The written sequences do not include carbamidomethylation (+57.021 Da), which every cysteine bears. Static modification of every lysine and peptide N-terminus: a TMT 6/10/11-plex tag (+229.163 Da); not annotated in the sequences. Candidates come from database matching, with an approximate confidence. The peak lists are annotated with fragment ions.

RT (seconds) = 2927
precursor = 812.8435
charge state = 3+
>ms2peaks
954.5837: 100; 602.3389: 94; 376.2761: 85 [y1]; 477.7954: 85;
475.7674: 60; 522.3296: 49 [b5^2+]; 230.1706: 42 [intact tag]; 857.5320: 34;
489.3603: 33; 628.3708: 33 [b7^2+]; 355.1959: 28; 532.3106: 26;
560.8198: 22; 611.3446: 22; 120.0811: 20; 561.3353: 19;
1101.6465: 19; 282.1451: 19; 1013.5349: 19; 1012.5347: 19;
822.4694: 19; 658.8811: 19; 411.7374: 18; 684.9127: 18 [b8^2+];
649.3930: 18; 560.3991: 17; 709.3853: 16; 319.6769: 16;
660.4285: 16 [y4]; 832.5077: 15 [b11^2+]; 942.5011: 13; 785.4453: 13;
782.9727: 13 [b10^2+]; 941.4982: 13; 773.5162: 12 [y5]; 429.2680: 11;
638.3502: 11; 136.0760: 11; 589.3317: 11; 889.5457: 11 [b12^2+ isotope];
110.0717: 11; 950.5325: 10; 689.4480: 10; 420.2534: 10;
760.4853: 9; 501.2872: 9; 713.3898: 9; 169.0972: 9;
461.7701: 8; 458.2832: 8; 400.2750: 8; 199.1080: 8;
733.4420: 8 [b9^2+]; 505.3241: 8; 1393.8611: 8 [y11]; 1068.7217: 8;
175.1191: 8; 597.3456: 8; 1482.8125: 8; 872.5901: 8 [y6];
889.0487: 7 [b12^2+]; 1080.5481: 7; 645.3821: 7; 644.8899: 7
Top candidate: LLDKDPDLPVVIVANK
Reliability: secure
Modified residues: only the fixed ones | Chemical formula: C104[13C]12H197N22[15N]3O30 | Calculated monoisotopic mass: 2435.4972 Da | Bonds covered: 8 of 15 | Taxon: Rattus norvegicus | Measured neutral mass: 2435.509 Da | Order taken from the database: L1-D5, P6-D7, V13-N15

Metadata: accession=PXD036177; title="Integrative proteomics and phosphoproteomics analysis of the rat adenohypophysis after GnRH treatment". This one is from Rattus norvegicus. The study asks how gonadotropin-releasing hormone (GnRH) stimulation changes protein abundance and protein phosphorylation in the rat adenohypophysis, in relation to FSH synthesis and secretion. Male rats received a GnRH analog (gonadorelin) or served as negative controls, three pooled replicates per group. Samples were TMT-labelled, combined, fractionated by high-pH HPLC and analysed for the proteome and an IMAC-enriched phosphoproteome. Recorded for this sample: material: adenohypophysis; multiplexed conditions: negative control and GnRH (gonadorelin) treated. Peptides were produced with trypsin as the protease. Mass spectrometer: Q Exactive HF. Fragmentation method: HCD.